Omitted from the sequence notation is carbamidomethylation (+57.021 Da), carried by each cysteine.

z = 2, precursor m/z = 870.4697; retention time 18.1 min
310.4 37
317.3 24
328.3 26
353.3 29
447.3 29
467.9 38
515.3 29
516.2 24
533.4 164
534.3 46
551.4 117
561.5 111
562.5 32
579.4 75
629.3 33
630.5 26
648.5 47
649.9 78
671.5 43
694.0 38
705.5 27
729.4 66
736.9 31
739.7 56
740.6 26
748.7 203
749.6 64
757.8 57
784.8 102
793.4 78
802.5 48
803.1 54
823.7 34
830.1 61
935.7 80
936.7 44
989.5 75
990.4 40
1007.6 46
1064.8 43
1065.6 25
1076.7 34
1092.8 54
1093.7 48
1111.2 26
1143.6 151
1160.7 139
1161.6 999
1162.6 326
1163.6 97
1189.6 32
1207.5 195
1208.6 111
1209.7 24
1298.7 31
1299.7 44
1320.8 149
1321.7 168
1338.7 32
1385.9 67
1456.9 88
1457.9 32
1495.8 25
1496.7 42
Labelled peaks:
m/z 533.4: y4
m/z 1161.6: y10
m/z 1298.7: y11
m/z 649.9: y11^2+
m/z 1385.9: y12
m/z 579.4: b5
m/z 1092.8: b10
m/z 1207.5: b11
m/z 1320.8: b12
m/z 1456.9: b13
m/z 1143.6: y10-18
m/z 1495.8: y13-18
m/z 748.7: y13-18^2+
m/z 561.5: b5-18
m/z 1189.6: b11-18
m/z 551.4: a5
m/z 534.3: y4 isotope
m/z 1162.6: y10 isotope
m/z 1208.6: b11 isotope
m/z 1457.9: b13 isotope
Assignment: LIQSHPESAEDLK(+8)EK(+8), 0.99
Formula: C62[13C]12H122N16[15N]4O27
Calculated mass: 1738.9072 Da
Intensity explained: 58%
Backbone bonds with an ion: 7 of 14

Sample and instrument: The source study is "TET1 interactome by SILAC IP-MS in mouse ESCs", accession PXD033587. The sample is from Mus musculus. The study asks whether TET1 has catalytic activity-independent functions at bivalent genes in mouse embryonic stem cells by mapping its protein interactome. FLAG-tagged TET1 immunoprecipitates were compared with empty-vector immunoprecipitates by SILAC, in two label-swapped biological replicates. Experimental condition: material: embryonic stem cells; silac mix: empty vector IP (light) vs Tet1 FLAG IP (heavy). Protease: trypsin. MS/MS on LTQ Orbitrap Velos, fragmentation by CID. Fragment masses are of low resolution, good to about 0.5 m/z.